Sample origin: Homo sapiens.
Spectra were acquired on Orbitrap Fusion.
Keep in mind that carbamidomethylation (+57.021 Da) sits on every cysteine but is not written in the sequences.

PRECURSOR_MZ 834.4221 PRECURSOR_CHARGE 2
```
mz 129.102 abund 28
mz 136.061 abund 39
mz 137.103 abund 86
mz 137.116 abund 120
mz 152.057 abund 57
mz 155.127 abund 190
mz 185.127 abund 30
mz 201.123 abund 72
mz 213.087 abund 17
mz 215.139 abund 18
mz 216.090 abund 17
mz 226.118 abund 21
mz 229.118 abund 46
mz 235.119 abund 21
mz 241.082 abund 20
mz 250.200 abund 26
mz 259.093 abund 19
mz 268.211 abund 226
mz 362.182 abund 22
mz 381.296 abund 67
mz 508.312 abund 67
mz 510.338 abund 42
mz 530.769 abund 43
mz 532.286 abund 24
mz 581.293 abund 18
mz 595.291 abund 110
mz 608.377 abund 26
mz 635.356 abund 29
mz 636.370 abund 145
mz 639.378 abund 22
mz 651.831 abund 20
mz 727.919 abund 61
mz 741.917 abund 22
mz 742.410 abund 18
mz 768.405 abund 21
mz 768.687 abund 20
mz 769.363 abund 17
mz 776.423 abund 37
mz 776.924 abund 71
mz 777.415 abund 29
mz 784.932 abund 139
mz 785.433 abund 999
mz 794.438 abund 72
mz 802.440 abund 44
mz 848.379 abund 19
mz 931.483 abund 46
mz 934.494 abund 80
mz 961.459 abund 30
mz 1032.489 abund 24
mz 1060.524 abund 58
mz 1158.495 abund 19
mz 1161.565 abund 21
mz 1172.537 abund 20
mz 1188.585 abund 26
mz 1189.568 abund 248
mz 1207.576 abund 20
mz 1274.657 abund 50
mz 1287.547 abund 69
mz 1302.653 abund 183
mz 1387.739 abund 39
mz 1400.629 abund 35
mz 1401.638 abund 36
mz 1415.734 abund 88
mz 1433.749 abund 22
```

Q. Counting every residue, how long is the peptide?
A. Number of residues: 13.

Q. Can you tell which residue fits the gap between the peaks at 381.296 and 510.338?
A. Difference 129.042, in line with glutamate (E) (residue mass 129.043).

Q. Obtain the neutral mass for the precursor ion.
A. Evaluating 2 × (m/z − 1.00728) gives 1666.830 Da.

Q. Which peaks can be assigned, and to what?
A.
- y1 +K[Label:13C(6)15N(2)], 155.127
- y2 +I, 268.211
- y3 +I, 381.296
- y4 +E, 510.338
- y5 +E, 639.378
- b2 +DI, 229.118
- b4 +IR[Label:13C(6)15N(4)], 508.312
- b5 +Q, 636.370
- b9, 1158.495
- b10 +E, 1287.547
- b11 +I, 1400.629
- y1-H2O, 137.116
- y2-H2O, 250.200
- y8-H3PO4, 934.494
- y12-H3PO4++, 727.919
- b7-H3PO4, 802.440
- b8-H3PO4, 931.483
- b9-H3PO4, 1060.524
- b9-H3PO4++, 530.769
- b10-H3PO4, 1189.568
- b10-H3PO4++, 595.291
- b11-H3PO4, 1302.653
- b11-H3PO4++, 651.831
- b12-H3PO4, 1415.734
- a2, 201.123
- a5, 608.377
- parent-H3PO4++, 785.433
- int(QP), 226.118
- int(EE-H2O), 241.082
- int(EE), 259.093
- b11 iso1, 1401.638

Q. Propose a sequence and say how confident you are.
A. DIIR[Label:13C(6)15N(4)]QPS[Phospho]EEEIIK[Label:13C(6)15N(2)]
Confidence in the match: 0.99
Next best: -

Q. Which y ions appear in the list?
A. y1, y2, y3, y4 and y5.